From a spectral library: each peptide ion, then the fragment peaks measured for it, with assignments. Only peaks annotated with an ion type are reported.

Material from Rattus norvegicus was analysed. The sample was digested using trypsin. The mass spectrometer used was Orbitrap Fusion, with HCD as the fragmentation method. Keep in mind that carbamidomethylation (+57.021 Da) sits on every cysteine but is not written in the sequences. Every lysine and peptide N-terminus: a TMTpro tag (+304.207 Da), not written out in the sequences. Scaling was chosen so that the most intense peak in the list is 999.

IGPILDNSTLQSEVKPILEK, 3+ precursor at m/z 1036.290
<peaks>
155.081,66 [int(GP)]
305.214,779 [cleaved tag]
390.304,535 [a1]
418.298,999 [b1]
451.320,696 [y1]
475.320,406 [b2]
532.378,73 [int(VK)]
580.362,301 [y2]
657.461,142 [a4]
668.446,154 [y6++]
685.457,420 [b4]
693.447,346 [y3]
748.452,112 [int(SEVK)]
798.541,218 [b5]
826.016,117 [y9++]
885.572,68 [y5-H2O]
890.046,54 [y10++]
903.583,883 [y5]
913.567,254 [b6]
1027.604,105 [b7]
1030.618,124 [p-NH3+++]
1097.650,61 [y14++]
1102.643,163 [b15++]
1114.639,56 [b8]
1115.644,65 [b8 iso1]
1215.688,68 [b9]
1328.773,92 [b10]
1335.884,112 [y6]
</peaks>
Chance of being right: 0.99

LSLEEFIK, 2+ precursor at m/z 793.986
<peaks>
120.081,474 [immonium F]
305.214,667 [cleaved tag]
390.303,192 [a1]
418.298,357 [b1]
451.320,999 [y1]
505.330,224 [b2]
564.403,187 [y2]
618.414,94 [b3]
711.472,116 [y3]
747.457,210 [b4]
840.517,64 [y4]
876.499,269 [b5]
1023.566,225 [b6]
1082.644,55 [y6]
1136.652,115 [b7]
</peaks>
Chance of being right: 0.99

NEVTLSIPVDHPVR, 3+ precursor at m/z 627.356
<peaks>
169.133,180 [int(PV-CO)]
173.128,59 [int(VT-CO)]
175.119,186 [y1]
183.113,55 [int(VT-H2O)]
197.128,73 [int(PV)]
201.123,55 [int(VT)]
305.214,166 [cleaved tag]
312.155,75 [int(PVD)]
354.213,74 [y3-NH3]
371.240,190 [y3]
410.227,194 [y7++]
419.257,168 [b1]
449.214,100 [int(PVDH)]
490.288,49 [y4-H2O]
491.272,56 [y4-NH3]
508.299,999 [y4]
520.305,71 [a2]
548.299,671 [b2]
619.373,77 [a3]
623.325,98 [y5]
647.368,541 [b3]
704.389,40 [y6-H2O]
722.394,56 [y6]
730.405,266 [b4-H2O]
748.415,380 [b4]
802.421,66 [y7-NH3]
819.446,764 [y7]
861.499,84 [b5]
930.521,261 [b6-H2O]
948.531,130 [b6]
1019.562,76 [y9]
</peaks>
Chance of being right: 0.99